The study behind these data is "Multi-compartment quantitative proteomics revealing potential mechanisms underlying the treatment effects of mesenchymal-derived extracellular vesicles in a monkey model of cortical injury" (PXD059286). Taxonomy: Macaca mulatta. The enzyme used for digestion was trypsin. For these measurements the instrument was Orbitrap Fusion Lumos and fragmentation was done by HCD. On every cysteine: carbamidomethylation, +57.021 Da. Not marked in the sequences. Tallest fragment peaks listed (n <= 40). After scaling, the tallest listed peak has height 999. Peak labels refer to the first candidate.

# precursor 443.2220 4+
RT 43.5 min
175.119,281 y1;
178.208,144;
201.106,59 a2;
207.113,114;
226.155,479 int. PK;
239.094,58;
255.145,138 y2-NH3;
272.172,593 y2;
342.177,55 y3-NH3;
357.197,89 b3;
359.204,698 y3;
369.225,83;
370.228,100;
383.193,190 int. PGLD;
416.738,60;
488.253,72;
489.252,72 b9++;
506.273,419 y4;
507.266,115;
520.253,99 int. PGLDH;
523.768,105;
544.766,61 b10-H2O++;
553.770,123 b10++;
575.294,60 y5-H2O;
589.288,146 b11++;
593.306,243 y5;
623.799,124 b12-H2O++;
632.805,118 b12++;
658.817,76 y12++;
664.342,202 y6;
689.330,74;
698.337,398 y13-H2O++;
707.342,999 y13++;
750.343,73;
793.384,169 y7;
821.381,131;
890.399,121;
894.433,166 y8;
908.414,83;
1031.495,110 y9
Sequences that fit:
- MPKPGLDHTEASFSPR (prob. 99%)
PTMs: none
Elemental formula: C77H120N22O24S
Bonds covered: 11 of 15
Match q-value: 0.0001
From protein: Inter-alpha-trypsin inhibitor heavy chain 4 (ITIH4, F7GAG4)
Protein positions: 634-649
Organism: Macaca mulatta
Measured neutral mass: 1768.859 Da
Residues the ladder does not order: M1-K3, G5-D7